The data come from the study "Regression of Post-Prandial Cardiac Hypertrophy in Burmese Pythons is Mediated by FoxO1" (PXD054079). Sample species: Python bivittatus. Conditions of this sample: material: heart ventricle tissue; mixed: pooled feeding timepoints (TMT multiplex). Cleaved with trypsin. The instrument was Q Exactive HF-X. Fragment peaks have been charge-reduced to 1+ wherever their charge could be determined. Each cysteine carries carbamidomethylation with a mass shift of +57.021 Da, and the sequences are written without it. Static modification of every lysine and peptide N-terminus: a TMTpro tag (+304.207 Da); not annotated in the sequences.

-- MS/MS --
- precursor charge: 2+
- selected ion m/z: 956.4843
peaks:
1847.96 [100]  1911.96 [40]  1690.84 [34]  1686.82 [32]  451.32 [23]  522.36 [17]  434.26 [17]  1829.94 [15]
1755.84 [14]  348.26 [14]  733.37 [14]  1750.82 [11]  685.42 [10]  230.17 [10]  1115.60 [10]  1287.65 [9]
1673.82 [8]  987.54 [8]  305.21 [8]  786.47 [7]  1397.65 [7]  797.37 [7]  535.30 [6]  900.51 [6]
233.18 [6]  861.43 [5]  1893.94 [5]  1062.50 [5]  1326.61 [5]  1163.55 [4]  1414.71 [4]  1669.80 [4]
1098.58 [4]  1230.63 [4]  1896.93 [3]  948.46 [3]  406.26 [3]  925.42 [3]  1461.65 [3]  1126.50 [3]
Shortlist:
1. ETM(+15.99)DQSNTYAK: 99%
PTMs: oxidation on M3 | Formula: C68[13C]14H132N16[15N]4O29S | Calculated monoisotopic mass: 1910.9541 Da | Error: -0.0 ppm | Intensity explained: 46% | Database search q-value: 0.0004 | From protein: Elongation factor Ts, mitochondrial (TSFM, A0A9F2REG5) | Protein's organism: Python bivittatus | Stretches of unproven order: none
Matched peaks: 451.32 is y1+; 522.36 is y2+; 685.42 is y3+; 786.47 is y4+; 900.51 is y5+; 987.54 is y6+; 1115.60 is y7+; 1230.63 is y8+; 434.26 is b1+; 535.30 is b2+; 797.37 is b4+; 925.42 is b5+; 1126.50 is b7+; 1461.65 is b10+; 1098.58 is y7-NH3+; 1414.71 is y10-CH4SO+; 733.37 is b4-CH4SO+; 861.43 is b5-CH4SO+; 948.46 is b6-CH4SO+; 1062.50 is b7-CH4SO+; 1163.55 is b8-CH4SO+; 1326.61 is b9-CH4SO+; 1397.65 is b10-CH4SO+; 406.26 is a1+; 1911.96 is precursor+; 305.21 is whole tag